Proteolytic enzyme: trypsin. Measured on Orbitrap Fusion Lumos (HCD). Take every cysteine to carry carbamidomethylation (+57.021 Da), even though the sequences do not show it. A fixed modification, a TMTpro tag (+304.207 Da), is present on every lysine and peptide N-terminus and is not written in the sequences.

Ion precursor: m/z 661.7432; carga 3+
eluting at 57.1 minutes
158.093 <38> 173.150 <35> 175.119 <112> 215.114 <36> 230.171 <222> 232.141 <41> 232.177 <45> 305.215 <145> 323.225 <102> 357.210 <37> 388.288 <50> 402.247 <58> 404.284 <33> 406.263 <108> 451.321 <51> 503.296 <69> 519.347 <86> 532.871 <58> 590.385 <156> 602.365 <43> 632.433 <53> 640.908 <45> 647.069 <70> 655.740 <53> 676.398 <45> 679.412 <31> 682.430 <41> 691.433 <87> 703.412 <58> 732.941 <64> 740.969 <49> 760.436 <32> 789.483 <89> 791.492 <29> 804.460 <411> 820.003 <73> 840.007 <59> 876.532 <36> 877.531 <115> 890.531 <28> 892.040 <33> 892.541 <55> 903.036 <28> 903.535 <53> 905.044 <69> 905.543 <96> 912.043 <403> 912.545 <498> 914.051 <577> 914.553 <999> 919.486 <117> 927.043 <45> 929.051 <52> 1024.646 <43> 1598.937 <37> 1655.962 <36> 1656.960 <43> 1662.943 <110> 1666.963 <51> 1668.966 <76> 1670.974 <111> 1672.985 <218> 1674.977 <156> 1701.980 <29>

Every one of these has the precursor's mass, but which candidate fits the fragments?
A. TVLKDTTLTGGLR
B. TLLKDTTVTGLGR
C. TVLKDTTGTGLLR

Candidate B.

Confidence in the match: 99%
Labelled peaks: y8 at 804.460; b5++ at 590.385; cleaved tag at 305.215; y9 at 919.486; y1 at 175.119; b1 at 406.263; y12++ at 789.483; b7++ at 691.433; b2 at 519.347; b10++ at 820.003; y5 at 503.296; y11++ at 732.941; b4++ at 532.871; y7 at 703.412; y4 at 402.247; b3 at 632.433; p-H2O+++ at 655.740; b8++ at 740.969; b6++ at 640.908; y10++ at 676.398; y6 at 602.365; b7-H2O++ at 682.430; y2 at 232.141; y1-NH3 at 158.093; y2-NH3 at 215.114; b9++ at 791.492